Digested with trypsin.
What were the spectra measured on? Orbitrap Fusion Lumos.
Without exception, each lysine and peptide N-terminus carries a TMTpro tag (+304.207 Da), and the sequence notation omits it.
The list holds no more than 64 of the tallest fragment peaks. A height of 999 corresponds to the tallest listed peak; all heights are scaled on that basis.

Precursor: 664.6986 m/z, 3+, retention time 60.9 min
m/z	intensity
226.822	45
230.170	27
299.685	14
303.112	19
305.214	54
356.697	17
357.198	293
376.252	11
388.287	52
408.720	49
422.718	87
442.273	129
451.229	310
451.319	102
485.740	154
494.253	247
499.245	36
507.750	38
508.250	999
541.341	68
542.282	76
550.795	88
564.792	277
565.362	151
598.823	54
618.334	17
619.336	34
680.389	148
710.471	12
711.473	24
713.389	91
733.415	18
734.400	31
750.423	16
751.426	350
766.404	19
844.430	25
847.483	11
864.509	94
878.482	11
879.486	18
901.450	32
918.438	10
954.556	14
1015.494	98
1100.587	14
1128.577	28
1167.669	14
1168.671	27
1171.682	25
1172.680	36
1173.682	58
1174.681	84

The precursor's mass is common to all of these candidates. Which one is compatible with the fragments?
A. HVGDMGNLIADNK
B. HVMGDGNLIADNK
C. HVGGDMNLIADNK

HVGDMGNLIADNK (A). Matched fragment ions of the b and y series: 18 for A, 15 for B and 14 for C.

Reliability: 99%
Assignments:
451.32	y1
565.36	y2
680.39	y3
751.43	y4
864.51	y5
442.27	b1
541.34	b2
299.69	b3++
713.39	b4
357.20	b4++
844.43	b5
422.72	b5++
901.45	b6
451.23	b6++
1015.49	b7
508.25	b7++
1128.58	b8
564.79	b8++
733.42	y4-H2O
734.40	y4-NH3
847.48	y5-NH3
499.25	b7-H2O++
1100.59	a8
303.11	internal-MGN
305.21	whole tag
Likely co-fragmented peptide: AGADFIK, 2+, precursor 665.40. Ions: b4 619.34, y3 711.47, b5 766.40, b6 879.49, y6 954.56